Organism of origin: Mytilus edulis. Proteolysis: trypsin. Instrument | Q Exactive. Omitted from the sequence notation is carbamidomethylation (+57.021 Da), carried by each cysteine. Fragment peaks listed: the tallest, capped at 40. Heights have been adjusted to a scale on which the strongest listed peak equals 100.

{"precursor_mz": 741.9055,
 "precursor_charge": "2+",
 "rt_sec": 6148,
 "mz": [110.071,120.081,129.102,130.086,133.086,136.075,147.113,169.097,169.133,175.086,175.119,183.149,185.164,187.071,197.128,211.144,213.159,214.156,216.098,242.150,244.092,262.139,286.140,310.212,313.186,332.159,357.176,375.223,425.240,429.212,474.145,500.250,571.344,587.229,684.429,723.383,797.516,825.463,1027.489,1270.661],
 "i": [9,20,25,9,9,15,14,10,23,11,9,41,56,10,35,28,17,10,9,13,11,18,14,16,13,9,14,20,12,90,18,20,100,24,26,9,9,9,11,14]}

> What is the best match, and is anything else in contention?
{"LVDDDQIIPVIDK": "very high"}

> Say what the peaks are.
y1-H2O (129.10); y1-NH3 (130.09); y1 (147.11); a2 (185.16); b2 (213.16); y2 (262.14); int IPV (310.21); int DQI (357.18); y3 (375.22); int PVID (425.24); int DDDQ (474.15); y5 (571.34); y6 (684.43); y7 (797.52); y11 (1270.66)

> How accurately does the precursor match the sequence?
The error is -0.9 ppm, given a calculated m/z of 741.9061.

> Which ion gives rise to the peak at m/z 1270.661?
What appears at m/z 1270.661 is y11, namely the last 11 residues (DDDQIIPVIDK), charge 1+.

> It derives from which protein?
NAD(P)H oxidoreductase RTN4IP1, mitochondrial (MEDL_58556, A0A8S3UJP3), residues 374 to 386.